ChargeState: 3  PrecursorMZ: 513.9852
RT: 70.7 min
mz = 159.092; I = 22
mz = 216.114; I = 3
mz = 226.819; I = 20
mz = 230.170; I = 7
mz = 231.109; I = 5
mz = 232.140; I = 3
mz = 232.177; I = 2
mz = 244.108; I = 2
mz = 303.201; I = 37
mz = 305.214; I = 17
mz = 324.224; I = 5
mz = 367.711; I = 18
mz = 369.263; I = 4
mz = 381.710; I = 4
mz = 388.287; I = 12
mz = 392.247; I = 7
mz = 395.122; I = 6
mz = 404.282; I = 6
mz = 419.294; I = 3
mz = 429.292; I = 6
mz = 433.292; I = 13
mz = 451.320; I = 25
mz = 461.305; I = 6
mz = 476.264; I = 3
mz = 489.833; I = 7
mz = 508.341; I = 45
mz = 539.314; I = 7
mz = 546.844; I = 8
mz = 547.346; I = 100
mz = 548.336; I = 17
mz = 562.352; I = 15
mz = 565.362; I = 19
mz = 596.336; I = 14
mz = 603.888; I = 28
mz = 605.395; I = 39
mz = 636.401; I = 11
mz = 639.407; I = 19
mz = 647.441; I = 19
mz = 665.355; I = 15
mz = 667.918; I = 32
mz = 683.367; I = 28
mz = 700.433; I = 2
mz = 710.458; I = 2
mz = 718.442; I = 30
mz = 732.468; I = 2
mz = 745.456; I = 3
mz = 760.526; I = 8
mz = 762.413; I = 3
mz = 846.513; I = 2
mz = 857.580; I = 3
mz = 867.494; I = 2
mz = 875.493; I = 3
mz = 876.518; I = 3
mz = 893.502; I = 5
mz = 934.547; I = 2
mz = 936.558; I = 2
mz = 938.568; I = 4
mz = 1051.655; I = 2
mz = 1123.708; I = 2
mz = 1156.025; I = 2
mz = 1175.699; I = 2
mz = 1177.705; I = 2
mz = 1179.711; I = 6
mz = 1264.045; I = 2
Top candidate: (+304.21)-SFGSPLIT(-18.01)K(+304.21)
Chance of being right: 90%
Elemental formula: C60[13C]14H120N12[15N]4O18
Protein: Chaperonin GroEL (groEL, Q6MRI1)
Neutral mass: 1538.934 Da
Residues the ladder does not order: I7-T8
Fragment assignments: 683.37 -> b4, 451.32 -> y1, 647.44 -> y3, 305.21 -> cleaved tag, 665.36 -> b4-18, 596.34 -> b3, 760.53 -> y4, 539.31 -> b2, 392.25 -> b1, 429.29 -> y5^2, 324.22 -> y3^2, 893.50 -> b6, 875.49 -> b6-18, 762.41 -> b5-18, 857.58 -> y5

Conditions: The sample was digested using trypsin. Instrument for these spectra: Orbitrap Fusion Lumos.